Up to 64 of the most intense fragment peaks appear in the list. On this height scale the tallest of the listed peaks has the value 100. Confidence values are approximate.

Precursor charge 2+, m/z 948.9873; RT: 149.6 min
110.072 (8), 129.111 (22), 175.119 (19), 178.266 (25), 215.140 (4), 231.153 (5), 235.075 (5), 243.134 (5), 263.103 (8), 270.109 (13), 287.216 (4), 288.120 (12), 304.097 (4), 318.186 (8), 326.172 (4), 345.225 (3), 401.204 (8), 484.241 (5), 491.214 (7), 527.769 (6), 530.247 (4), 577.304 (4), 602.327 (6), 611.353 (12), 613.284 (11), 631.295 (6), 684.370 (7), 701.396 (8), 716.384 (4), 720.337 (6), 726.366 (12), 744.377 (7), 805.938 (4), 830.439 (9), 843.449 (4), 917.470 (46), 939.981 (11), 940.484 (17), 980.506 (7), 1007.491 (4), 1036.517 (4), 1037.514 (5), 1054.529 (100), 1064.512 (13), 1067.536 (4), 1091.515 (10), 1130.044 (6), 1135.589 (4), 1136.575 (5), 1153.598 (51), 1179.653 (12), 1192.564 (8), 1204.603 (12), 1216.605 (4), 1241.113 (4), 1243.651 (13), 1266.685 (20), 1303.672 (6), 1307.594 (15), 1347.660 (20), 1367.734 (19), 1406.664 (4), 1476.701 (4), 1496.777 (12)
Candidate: ASELETLVHSEVNALER
Reliability: 99%
Modified residues: none; Theoretical neutral mass: 1895.9589 Da; Precursor mass error: +0.6 ppm; Explained intensity: 64%; From protein: Hypothetical conserved protein (RHE_CH02340, Q2K7R6); Location: 225-241; Protein's organism: Rhizobium etli; Stretches of unproven order: A1-E3, N13-E16
Labelled peaks:
- y1, 175.119
- y5, 602.327
- y6, 701.396
- y7, 830.439
- y8, 917.470
- y9, 1054.529
- y9^2, 527.769
- y10, 1153.598
- y10^2, 577.304
- y11, 1266.685
- y12, 1367.734
- y12^2, 684.370
- y13, 1496.777
- b3, 288.120
- b4, 401.204
- b5, 530.247
- b6, 631.295
- b7, 744.377
- b8, 843.449
- b9, 980.506
- b10, 1067.536
- y9-18, 1036.517
- y10-18, 1135.589
- y10-17, 1136.575
- b3-18, 270.109
- b6-18, 613.284
- b7-18, 726.366
- a7, 716.384
- prec-18^2, 939.981
- prec-17^2, 940.484
- internal TL, 215.140
- internal EL, 243.134
- immonium H, 110.072
- y9-18 13C, 1037.514

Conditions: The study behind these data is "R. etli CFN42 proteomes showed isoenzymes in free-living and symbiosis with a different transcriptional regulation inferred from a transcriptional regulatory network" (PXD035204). The sample analysed here came from Rhizobium etli CFN 42. Sample details: strain: CFN42; material: free-living cells; setting: free-living culture; time: 6 h growth; medium: minimal medium with ammonium chloride and succinate. Protease: trypsin. Run on LTQ, fragmented with HCD.